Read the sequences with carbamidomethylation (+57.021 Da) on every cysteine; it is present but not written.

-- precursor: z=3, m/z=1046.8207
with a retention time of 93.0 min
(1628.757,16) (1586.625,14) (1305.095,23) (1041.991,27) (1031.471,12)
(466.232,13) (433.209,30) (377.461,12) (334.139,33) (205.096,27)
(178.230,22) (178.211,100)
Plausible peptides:
* GFEVIYMSEPIDEYCVQQLK[GG]EFDGK: 0.90
Modifications: a diglycine remnant of ubiquitin on K20
Formula: C140H208N32O46S2
Precursor mass error: +1.3 ppm
Matched intensity: 44%
Bond coverage: 6 of 24
Source protein: Putative heat shock protein HSP 90-beta 4 (HSP90AB4P, Q58FF6)
Location: 415-439
Organism: Homo sapiens
Stretches of unproven order: G1-F2, I5-E9, P10-E13, Y14-E21, F22-K25
Assigned peaks:
m/z 334.14: b3
m/z 433.21: b4
m/z 205.10: b2
m/z 1041.99: y16 2+
m/z 1628.76: y12
m/z 466.23: y4

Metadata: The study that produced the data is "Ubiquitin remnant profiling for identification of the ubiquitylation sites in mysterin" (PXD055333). organism=Homo sapiens. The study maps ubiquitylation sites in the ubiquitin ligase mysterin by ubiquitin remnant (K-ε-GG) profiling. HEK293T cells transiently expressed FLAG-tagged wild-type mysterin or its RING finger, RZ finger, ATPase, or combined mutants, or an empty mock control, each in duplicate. Conditions of this sample: strain: HEK293T; material: cells; extract: K-ε-GG ubiquitin remnant peptide enrichment. Proteins were proteolysed with trypsin. The mass spectrometer used was Orbitrap Fusion Lumos, with HCD as the fragmentation method.